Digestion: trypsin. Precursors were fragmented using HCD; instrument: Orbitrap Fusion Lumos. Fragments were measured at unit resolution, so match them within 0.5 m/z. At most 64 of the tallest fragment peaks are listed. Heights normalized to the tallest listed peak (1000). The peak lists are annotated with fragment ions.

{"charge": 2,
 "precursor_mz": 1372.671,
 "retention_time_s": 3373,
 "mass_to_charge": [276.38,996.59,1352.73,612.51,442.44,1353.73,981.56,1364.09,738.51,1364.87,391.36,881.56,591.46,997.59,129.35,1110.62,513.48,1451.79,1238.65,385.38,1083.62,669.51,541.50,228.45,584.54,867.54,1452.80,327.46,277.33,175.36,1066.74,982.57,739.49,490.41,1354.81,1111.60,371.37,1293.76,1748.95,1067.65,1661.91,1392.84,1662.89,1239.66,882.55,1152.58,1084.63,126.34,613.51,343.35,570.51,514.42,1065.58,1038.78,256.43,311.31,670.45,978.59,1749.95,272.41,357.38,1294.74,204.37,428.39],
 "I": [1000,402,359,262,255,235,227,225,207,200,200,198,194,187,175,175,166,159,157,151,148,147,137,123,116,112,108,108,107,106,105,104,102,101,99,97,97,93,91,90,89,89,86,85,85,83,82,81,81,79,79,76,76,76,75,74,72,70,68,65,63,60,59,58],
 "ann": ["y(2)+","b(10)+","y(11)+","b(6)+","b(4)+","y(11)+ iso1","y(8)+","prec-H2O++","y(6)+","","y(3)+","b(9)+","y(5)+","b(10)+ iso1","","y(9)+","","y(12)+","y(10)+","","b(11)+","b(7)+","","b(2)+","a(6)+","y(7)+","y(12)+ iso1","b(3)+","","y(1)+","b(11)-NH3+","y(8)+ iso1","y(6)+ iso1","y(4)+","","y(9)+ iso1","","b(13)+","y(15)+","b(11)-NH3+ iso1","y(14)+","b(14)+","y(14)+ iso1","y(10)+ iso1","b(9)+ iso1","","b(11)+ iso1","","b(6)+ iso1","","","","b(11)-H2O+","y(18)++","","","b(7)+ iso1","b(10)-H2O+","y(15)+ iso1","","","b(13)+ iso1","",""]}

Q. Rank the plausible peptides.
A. VKVDGLGPDDSPIVNQENEFTVDTR - 99%